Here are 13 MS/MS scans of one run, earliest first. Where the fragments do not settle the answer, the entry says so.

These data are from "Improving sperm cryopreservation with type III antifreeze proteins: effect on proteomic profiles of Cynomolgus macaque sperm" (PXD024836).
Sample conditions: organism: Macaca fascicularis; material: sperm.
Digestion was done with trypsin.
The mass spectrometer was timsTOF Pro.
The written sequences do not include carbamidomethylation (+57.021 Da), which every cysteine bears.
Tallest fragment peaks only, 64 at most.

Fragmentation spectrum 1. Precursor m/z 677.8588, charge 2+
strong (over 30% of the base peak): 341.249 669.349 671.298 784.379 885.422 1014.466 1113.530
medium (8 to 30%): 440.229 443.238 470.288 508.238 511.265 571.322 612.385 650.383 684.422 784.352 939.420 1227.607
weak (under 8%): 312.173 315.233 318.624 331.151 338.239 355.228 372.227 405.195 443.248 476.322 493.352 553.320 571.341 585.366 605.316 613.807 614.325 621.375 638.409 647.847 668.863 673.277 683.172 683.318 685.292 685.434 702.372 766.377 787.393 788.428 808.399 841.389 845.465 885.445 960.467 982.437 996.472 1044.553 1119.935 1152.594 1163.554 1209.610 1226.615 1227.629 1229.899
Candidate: KLVETLCAAGHR (0.99)
Intensity explained: 65%
Bond coverage: 9 of 11
Fragment assignments:
312.173 → y2
341.249 → b3
440.229 → y4
443.248 → internal LVET
470.288 → b4
511.265 → y5
553.320 → b5-H2O
571.341 → b5
613.807 → y11++
668.863 → precursor-H2O++
669.349 → precursor-NH3++
671.298 → y6
684.422 → b6
784.379 → y7
885.422 → y8
996.472 → y9-H2O
1014.466 → y9
1113.530 → y10
1163.554 → b11-NH3
1209.610 → y11-NH3
1226.615 → y11
1227.629 → y11 13C

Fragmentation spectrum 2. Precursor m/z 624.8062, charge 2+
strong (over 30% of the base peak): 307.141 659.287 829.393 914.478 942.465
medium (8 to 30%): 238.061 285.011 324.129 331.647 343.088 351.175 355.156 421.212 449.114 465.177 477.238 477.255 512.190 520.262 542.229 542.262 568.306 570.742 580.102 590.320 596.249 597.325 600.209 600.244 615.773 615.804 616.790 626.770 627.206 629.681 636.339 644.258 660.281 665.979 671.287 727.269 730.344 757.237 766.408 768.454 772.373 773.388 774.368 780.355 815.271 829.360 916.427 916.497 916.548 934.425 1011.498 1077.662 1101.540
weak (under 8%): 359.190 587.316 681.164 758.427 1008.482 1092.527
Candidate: RCLNDIGICK (0.95)
Intensity explained: 41%
Bond coverage: 5 of 9
Fragment assignments:
307.141 → y2
477.238 → y4
590.320 → y5
615.804 → precursor-H2O++
659.287 → b5
772.373 → b6
829.393 → b7
914.478 → y8-H2O
942.465 → b8
1092.527 → y9

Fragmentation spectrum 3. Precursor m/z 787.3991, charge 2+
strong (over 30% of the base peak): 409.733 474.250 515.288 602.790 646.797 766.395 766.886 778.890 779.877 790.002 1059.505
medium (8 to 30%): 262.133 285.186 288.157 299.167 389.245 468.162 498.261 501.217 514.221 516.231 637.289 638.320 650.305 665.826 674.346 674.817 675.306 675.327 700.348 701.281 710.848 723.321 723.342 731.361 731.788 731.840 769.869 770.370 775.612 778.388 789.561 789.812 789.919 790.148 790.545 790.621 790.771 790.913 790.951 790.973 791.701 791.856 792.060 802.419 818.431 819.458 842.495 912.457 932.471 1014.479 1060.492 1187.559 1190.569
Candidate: INAAQEEFRPAATR (0.90)
Intensity explained: 33%
Bond coverage: 7 of 13
Fragment assignments:
299.167 → b3
409.733 → y7++
474.250 → y8++
498.261 → b5
515.288 → y5
602.790 → y10++
638.320 → y11++
700.348 → b13++
778.388 → precursor-H2O++
778.890 → precursor-NH3++
1059.505 → b9
1187.559 → y10-NH3

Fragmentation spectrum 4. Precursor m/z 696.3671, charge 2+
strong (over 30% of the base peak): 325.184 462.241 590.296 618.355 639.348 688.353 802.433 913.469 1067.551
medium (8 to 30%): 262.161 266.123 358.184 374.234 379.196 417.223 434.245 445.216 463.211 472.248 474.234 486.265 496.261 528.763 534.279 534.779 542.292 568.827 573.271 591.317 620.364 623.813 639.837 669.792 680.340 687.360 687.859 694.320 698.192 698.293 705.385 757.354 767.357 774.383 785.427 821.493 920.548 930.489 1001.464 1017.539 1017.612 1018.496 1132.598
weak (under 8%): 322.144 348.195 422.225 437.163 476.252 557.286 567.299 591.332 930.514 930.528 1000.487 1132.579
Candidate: NPLHQPSPFLNK (0.99)
Intensity explained: 67%
Bond coverage: 7 of 11
Fragment assignments:
266.123 → internal HQ
325.184 → b3
374.234 → y3
434.245 → a4
445.216 → b4-NH3
462.241 → b4
472.248 → internal PFLN
534.279 → y9++
542.292 → internal PSPFL
557.286 → b10-H2O++
573.271 → b5-NH3
590.296 → b5
618.355 → y5
639.348 → y11++
687.360 → b6
687.859 → precursor-NH3++
688.353 → y6-NH3
705.385 → y6
757.354 → b7-NH3
774.383 → b7
802.433 → y7
913.469 → y8-NH3
930.489 → y8
1000.487 → b9-H2O
1001.464 → b9-NH3
1018.496 → b9
1067.551 → y9

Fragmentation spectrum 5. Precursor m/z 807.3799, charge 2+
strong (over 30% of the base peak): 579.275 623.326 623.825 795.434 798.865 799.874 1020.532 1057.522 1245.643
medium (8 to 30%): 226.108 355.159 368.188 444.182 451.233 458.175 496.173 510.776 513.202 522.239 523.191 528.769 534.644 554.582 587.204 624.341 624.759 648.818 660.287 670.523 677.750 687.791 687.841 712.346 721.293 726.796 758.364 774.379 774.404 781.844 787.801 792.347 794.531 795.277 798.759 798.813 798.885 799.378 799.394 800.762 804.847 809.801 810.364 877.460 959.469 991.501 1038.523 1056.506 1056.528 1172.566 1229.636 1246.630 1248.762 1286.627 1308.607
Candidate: QEWNPSVNENQLR (0.60); or other (0.40)
Fragment assignments:
444.182 → b3
528.769 → y9++
798.865 → precursor-NH3++
1038.523 → y9-H2O
1056.528 → y9

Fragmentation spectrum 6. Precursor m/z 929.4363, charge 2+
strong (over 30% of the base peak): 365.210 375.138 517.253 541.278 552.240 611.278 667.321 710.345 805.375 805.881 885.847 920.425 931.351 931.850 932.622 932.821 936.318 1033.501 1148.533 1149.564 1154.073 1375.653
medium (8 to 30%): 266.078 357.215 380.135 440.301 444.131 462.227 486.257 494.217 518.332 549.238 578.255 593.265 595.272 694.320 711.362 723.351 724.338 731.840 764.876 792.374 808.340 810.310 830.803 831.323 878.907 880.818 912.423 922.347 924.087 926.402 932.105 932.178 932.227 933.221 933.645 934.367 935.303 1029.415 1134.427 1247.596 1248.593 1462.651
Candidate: TFFSQVDTGNEDLKEK (0.90)
Intensity explained: 32%
Bond coverage: 8 of 15
Fragment assignments:
462.227 → internal FSQV
517.253 → y9++
593.265 → b5-H2O
611.278 → b5
710.345 → b6
731.840 → y13++
805.375 → y14++
808.340 → b7-NH3
878.907 → y15++
920.425 → precursor-H2O++
926.402 → b8
1033.501 → y9
1148.533 → y10
1247.596 → y11
1248.593 → y11 13C
1375.653 → y12

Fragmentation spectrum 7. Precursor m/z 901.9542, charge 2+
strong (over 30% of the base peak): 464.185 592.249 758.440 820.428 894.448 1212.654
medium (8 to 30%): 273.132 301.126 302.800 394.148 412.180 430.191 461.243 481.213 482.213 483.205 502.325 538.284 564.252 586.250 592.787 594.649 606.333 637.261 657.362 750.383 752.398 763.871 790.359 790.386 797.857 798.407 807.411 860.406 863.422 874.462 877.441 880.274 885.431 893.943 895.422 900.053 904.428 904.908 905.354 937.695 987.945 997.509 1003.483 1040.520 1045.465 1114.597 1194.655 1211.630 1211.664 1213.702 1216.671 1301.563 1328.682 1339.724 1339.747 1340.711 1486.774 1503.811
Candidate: YHYQPQLDQQTLIR (0.90)
Intensity explained: 32%
Bond coverage: 7 of 13
Fragment assignments:
273.132 → a2
301.126 → b2
464.185 → b3
502.325 → y4
564.252 → a4
592.249 → b4
606.333 → y10++
758.440 → y6
820.428 → y13++
1045.465 → b8
1114.597 → y9
1194.655 → y10-NH3
1211.664 → y10
1301.563 → b10
1339.724 → y11

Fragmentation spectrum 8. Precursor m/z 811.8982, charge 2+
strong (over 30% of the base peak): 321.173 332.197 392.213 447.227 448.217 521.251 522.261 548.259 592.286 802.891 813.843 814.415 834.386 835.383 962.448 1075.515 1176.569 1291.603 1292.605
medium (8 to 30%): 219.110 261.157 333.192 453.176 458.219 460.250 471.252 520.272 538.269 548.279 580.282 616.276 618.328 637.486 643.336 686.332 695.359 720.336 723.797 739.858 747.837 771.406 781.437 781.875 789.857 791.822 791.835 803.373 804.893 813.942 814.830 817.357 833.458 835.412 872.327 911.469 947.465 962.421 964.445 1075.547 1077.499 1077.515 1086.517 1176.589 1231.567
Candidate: AFLDTLQNQAEASSK (0.99)
Intensity explained: 53%
Bond coverage: 11 of 14
Fragment assignments:
219.110 → b2
321.173 → y3
332.197 → b3
392.213 → y4
447.227 → b4
458.219 → internal DTLQ
520.272 → a5
521.251 → y5
538.269 → y10++
548.279 → b5
580.282 → y11-NH3++
592.286 → y6
643.336 → b6-H2O
720.336 → y7
771.406 → b7-H2O
802.891 → precursor-H2O++
803.373 → precursor-NH3++
817.357 → y8-NH3
834.386 → y8
835.383 → y8 13C
962.448 → y9
1075.547 → y10
1176.589 → y11
1231.567 → b11
1291.603 → y12
1292.605 → y12 13C

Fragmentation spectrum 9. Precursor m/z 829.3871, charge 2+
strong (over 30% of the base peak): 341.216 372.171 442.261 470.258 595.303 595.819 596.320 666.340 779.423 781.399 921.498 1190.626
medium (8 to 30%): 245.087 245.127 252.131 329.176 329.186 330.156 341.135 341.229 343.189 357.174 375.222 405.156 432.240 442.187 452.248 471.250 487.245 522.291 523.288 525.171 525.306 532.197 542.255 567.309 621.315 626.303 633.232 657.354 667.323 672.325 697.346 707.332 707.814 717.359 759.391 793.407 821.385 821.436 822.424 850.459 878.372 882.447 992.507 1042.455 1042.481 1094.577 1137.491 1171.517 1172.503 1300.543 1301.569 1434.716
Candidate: MLLEECTSTAFLDK (0.90)
Intensity explained: 14%
Bond coverage: 8 of 13
Fragment assignments:
245.127 → b2
375.222 → y3
487.245 → b4
522.291 → y4
707.332 → y12++
781.399 → y7
882.447 → y8
1042.481 → y9
1171.517 → y10
1300.543 → y11

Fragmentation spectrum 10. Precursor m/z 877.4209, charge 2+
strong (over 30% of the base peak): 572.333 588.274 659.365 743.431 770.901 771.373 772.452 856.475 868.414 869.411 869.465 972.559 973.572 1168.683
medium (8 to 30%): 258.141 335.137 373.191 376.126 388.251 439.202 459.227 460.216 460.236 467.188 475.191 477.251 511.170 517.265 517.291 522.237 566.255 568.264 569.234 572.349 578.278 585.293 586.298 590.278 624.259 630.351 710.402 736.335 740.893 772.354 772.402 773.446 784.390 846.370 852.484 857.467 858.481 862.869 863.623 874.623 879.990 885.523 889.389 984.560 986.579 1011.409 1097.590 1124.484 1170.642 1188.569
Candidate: EHEDLCQVLLENVR (0.90)
Intensity explained: 14%
Bond coverage: 5 of 13
Fragment assignments:
511.170 → b4
517.265 → y4
624.259 → b5
630.351 → y5
743.431 → y6
868.414 → precursor-H2O++
1011.409 → b8
1124.484 → b9

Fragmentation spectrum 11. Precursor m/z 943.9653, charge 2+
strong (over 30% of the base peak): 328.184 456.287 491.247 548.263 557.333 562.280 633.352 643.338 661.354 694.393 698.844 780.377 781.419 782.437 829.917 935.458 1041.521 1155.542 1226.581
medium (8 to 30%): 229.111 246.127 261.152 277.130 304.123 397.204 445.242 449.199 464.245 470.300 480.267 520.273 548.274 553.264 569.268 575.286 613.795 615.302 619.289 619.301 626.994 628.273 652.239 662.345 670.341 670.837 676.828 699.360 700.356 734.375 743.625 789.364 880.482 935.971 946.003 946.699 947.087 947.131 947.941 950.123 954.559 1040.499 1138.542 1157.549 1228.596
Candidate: LDVYGIADCVSHTPALR (0.99)
Intensity explained: 53%
Bond coverage: 11 of 16
Fragment assignments:
328.184 → b3
456.287 → y4
491.247 → b4
520.273 → a5
548.274 → b5
557.333 → y5
569.268 → y10-H2O++
613.795 → y11++
633.352 → a6
643.338 → b6-H2O
661.354 → b6
670.341 → y12++
670.837 → y12++ 13C
694.393 → y6
698.844 → y13++
780.377 → y14++
781.419 → y7
829.917 → y15++
880.482 → y8
935.458 → precursor-NH3++
1138.542 → y10-NH3
1155.542 → y10
1226.581 → y11

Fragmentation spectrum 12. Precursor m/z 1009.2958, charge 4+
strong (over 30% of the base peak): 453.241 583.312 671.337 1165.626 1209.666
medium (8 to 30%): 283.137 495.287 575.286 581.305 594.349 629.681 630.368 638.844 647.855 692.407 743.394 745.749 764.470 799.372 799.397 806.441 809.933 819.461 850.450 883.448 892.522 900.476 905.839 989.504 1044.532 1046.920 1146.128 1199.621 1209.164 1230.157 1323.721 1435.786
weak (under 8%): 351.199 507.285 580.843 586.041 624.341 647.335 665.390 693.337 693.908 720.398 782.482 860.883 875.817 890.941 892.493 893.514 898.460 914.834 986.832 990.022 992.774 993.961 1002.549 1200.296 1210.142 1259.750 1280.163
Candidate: VLVQPGAVQPGLVQPGVDQHGLVQPGAVQPGLVQPGVDQR (0.60); or other (0.40)
Fragment assignments:
283.137 → internal QPG
453.241 → internal PGAVQ
495.287 → internal PGLVQ
583.312 → y11++
594.349 → b6
638.844 → y12-NH3++
647.335 → y12++
665.390 → b7
671.337 → y6
764.470 → b8
799.397 → y7
883.448 → y26+++
892.522 → b9
898.460 → y8
1165.626 → y11
1209.164 → b24++
1209.666 → b24++ 13C

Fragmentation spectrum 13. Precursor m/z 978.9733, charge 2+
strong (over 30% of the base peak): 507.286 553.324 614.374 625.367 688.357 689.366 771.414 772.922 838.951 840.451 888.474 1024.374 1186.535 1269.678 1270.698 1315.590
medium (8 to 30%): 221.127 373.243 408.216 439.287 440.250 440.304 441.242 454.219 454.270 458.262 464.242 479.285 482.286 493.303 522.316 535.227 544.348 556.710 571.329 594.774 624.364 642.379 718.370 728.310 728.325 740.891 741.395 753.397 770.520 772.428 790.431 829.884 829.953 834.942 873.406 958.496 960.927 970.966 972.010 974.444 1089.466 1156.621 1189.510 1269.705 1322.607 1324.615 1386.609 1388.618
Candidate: SLVASLAEPDFVM(ox)TDFAK (0.90)
Intensity explained: 23%
Bond coverage: 5 of 17
Fragment assignments:
440.250 → b5-H2O
458.262 → b5
553.324 → b6-H2O
624.364 → b7-H2O
642.379 → b7
728.325 → y6
771.414 → b8
1186.535 → y10
1315.590 → y11
1386.609 → y12